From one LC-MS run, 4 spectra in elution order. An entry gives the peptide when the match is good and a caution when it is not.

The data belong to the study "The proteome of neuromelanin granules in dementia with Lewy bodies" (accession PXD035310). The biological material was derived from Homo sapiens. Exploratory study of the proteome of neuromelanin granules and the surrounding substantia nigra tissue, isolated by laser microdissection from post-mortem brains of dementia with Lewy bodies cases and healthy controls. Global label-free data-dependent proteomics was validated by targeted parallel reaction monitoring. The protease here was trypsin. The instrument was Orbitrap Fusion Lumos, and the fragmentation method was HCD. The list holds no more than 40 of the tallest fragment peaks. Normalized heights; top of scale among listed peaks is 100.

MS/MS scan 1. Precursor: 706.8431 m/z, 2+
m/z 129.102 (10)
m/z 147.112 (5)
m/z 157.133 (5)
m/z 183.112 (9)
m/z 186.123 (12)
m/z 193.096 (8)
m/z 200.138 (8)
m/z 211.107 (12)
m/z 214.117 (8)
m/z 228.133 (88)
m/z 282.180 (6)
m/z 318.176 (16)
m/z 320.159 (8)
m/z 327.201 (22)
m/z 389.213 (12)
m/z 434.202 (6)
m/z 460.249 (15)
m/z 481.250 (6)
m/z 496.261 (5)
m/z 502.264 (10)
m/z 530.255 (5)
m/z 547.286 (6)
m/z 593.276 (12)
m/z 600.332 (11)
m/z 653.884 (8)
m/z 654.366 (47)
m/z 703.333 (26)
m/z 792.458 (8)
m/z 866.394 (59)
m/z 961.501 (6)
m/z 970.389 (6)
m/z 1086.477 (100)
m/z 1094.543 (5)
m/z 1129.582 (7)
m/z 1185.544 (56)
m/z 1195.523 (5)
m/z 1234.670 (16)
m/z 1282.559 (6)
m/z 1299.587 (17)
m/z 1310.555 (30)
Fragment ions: -
Peptide: unassigned

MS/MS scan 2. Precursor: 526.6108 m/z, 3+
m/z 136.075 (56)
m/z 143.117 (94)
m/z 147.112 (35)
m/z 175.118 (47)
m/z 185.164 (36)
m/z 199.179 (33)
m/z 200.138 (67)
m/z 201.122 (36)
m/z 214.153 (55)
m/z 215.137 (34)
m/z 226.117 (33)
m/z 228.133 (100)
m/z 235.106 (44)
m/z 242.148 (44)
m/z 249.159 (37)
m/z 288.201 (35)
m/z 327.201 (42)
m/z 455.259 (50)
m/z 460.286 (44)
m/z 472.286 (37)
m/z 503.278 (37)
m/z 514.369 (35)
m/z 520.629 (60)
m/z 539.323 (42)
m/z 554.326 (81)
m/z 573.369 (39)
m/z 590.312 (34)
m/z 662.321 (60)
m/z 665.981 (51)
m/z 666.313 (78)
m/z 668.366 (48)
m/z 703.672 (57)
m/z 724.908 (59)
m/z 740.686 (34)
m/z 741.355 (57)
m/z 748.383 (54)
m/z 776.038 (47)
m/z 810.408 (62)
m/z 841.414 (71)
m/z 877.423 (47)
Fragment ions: y1 +K at 147.112, y5 at 503.278, y6 +S at 590.312, y8 +GT at 748.383, y9 +E at 877.423, b2 +(cam)-AV at 228.133, b3 +V at 327.201, b4 +Q at 455.259, b5 +V at 554.326, y2-NH3 at 201.122, a2 at 200.138
Peptide: (cam)-AVVQVFEGTSGIDAK
Est. probability: 75%
Also possible: anything else - 25%

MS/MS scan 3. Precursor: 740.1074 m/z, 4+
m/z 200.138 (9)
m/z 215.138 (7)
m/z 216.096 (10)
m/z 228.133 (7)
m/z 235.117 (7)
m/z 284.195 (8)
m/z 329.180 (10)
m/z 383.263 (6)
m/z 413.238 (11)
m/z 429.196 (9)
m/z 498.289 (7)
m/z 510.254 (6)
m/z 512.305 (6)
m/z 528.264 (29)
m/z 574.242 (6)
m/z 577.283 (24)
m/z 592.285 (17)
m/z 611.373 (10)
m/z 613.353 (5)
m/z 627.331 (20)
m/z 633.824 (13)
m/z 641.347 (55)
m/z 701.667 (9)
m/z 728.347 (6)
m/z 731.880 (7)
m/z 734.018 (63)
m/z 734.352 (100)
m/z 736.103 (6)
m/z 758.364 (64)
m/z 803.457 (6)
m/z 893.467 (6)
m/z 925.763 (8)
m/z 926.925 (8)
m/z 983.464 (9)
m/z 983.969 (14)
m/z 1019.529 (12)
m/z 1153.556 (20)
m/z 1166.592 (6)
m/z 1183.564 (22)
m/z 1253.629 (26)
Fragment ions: y7 at 893.467, y14++ at 926.925, y15++ +L at 983.464, y16+++ +H at 701.667, y17+++ +P at 734.018, b7 at 758.364, y17+++ isotope at 734.352, y15++ isotope at 983.969
Peptide: LATDKNDPHLC(cam)DFIETH(cam)YLNEQVK
Est. probability: 25%
Also possible: LATDKNDPHLC(cam)DFIE(cam)THYLNEQVK - 5%; LATDKNDPHLC(cam)D(cam)FIETHYLNEQVK - 5%; anything else - 65%
Same sequence; the site is what is uncertain.

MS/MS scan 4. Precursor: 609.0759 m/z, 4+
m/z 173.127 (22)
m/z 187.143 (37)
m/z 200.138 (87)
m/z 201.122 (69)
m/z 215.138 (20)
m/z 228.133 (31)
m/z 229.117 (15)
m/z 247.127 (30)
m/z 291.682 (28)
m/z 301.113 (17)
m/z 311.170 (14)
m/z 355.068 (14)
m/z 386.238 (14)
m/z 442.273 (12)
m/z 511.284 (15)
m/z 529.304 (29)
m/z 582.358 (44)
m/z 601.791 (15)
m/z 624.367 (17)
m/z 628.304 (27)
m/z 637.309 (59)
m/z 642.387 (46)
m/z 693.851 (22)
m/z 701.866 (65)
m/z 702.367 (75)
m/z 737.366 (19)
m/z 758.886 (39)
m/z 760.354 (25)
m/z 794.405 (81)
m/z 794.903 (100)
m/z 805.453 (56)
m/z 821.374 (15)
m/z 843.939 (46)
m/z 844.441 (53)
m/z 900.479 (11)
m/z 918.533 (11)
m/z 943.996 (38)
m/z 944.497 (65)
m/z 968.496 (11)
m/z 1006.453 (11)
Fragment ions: y9 at 944.497, y20+++ at 702.367, b2 +NI at 228.133, b4 +TL at 442.273, b5 +S at 529.304, b6 +L at 642.387, y18-H2O++ at 943.996, b3-H2O at 311.170, b5-H2O at 511.284, b6-H2O at 624.367, a2 at 200.138
Peptide: NITLSLVANPSHLEAAD(cam)PVVMGK
Est. probability: 20%
Also possible: NITLSLVANPSHLEAADPVVM(cam)GK - 15%; anything else - 65%
Same sequence; the site is what is uncertain.